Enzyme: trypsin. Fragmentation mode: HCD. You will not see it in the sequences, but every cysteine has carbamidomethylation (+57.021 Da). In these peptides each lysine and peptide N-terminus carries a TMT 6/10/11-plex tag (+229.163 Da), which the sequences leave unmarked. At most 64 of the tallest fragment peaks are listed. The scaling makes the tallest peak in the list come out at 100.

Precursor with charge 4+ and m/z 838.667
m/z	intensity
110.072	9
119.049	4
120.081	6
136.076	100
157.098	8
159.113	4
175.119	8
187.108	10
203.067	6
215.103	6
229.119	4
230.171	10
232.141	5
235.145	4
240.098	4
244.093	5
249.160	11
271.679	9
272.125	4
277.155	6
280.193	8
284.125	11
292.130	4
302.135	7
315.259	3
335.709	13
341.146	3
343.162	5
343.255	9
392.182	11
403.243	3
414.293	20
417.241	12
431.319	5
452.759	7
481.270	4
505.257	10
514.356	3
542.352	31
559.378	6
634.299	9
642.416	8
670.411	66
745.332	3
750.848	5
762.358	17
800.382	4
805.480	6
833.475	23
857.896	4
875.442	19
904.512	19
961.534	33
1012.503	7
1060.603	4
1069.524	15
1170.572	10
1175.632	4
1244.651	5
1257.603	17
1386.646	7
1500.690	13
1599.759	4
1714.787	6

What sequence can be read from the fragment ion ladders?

Precursor record: m/z 838.667 | charge 4+ | neutral mass 3350.639 Da.

For the y series, read from the C-terminus and start from water plus a proton (19.018):
y1 175.119: +156.101 = R
y2 232.141: +57.022 = G
y4 505.257: +273.116 = a gap that fits C(+57.02) + L/I, or S + W (order open)
y5 634.299: +129.042 = E
y6 762.358: +128.059 = Q
y7 875.442: +113.084 = L/I
y8 1012.503: +137.061 = H
y9 1069.524: +57.021 = G
y10 1170.572: +101.048 = T
y11 1257.603: +87.031 = S
y12 1386.646: +129.043 = E
y13 1500.690: +114.044 = N
y14 1599.759: +99.069 = V
y15 1714.787: +115.028 = D
What is left from the last y ion to MH+: 1636.86 = a gap, not read here

b series | from N-terminus | start H+ (1.007):
b1 343.255: +342.248 = L/I with the terminal +229.16
b2 414.293: +71.038 = A
b3 542.352: +128.059 = Q
b4 670.411: +128.059 = Q
b5 833.475: +163.064 = Y
b6 904.512: +71.037 = A
b7 961.534: +57.022 = G
b8 1060.603: +99.069 = V
b9 1175.632: +115.029 = D

b 1175.632 plus y 1714.787 differs from the neutral mass plus two protons by 462.23 = a gap, not read here

From these steps alone: LAQQYAGVD[462.23]DVNESTGHLQE[273.116]GR. Any L could be I.

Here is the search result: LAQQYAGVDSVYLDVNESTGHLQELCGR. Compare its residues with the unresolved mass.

462.23 Da is SVYL, whose residues add up to 462.248.
273.116 Da is LC(cam), whose residues add up to 273.115.
Calculated mass 3350.640 Da; observed 3350.639 Da.

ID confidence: near certain
What each peak is: 175.119 [y1]; 232.141 [y2]; 505.257 [y4]; 634.299 [y5]; 762.358 [y6]; 875.442 [y7]; 1012.503 [y8]; 1069.524 [y9]; 1170.572 [y10]; 1257.603 [y11]; 1386.646 [y12]; 1500.690 [y13]; 750.848 [y13++]; 1599.759 [y14]; 800.382 [y14++]; 1714.787 [y15]; 857.896 [y15++]; 343.255 [b1]; 414.293 [b2]; 542.352 [b3]; 670.411 [b4]; 833.475 [b5]; 904.512 [b6]; 961.534 [b7]; 1060.603 [b8]; 1175.632 [b9]; 745.332 [y6-NH3]; 1244.651 [b10-H2O]; 315.259 [a1]; 514.356 [a3]; 642.416 [a4]; 805.480 [a5]; 157.098 [int(GV)]; 159.113 [int(SV-CO)]; 187.108 [int(SV)]; 203.067 [int(DS)]; 215.103 [int(VD)]; 229.119 [int(LD)]; 244.093 [int(NE)]; 249.160 [int(YL-CO)]; 272.125 [int(GVD)]; 277.155 [int(YL)]; 284.125 [int(VDS-H2O)]; 292.130 [int(QY)]; 302.135 [int(VDS)]; 343.162 [int(VNE)]; 392.182 [int(YLD)]; 110.072 [Imm-H]; 136.076 [Imm-Y]; 230.171 [cleaved tag]